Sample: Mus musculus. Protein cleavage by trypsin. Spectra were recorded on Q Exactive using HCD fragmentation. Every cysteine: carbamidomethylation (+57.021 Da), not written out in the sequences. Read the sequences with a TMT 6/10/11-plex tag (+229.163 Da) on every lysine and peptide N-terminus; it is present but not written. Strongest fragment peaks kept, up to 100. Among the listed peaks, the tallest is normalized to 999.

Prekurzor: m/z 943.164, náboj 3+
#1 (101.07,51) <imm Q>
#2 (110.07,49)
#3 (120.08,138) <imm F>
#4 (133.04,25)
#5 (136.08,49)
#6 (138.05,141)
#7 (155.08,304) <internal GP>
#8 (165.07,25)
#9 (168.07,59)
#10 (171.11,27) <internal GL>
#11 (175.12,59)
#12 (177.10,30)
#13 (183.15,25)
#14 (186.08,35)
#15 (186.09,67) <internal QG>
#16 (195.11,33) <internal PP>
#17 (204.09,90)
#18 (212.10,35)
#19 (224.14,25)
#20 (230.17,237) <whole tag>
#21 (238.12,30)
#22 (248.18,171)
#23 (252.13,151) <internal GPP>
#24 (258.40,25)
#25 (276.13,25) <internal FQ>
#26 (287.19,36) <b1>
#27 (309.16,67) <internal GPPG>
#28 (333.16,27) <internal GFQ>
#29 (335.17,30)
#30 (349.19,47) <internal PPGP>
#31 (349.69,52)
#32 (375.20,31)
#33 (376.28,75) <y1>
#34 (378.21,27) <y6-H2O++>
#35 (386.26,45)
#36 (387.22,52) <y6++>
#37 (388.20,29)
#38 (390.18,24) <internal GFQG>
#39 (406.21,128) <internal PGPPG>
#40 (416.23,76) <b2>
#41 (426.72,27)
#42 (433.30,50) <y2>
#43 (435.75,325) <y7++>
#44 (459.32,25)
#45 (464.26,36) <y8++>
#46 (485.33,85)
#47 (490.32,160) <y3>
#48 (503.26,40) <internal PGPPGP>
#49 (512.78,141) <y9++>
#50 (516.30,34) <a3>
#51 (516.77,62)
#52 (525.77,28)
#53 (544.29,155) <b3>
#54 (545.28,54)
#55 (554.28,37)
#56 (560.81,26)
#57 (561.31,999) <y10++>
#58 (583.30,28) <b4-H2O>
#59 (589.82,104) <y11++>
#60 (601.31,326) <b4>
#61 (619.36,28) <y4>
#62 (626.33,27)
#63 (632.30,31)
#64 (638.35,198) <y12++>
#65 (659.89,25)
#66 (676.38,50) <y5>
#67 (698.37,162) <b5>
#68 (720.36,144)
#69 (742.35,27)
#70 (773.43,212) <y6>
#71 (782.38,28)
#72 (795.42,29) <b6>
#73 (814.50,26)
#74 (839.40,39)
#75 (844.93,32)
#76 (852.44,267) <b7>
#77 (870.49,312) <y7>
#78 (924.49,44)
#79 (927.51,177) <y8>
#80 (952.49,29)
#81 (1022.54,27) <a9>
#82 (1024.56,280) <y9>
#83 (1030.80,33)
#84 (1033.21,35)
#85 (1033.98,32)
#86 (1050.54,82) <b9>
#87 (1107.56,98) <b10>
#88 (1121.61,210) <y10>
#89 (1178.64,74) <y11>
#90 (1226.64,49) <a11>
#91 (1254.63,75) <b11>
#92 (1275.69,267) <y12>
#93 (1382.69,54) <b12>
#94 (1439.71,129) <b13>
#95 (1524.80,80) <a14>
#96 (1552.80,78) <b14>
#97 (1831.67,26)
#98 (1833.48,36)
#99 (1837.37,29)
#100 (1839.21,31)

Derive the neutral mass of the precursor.
The value is 2826.470 Da, the product of (m/z − 1.00728) and 3.

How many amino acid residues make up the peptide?
26 residues long.

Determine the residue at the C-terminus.
Residue: lysine (K).

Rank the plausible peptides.
GEQGPPGPTGFQGLPGPPGPPGEGGK
Match confidence: near certain, 99%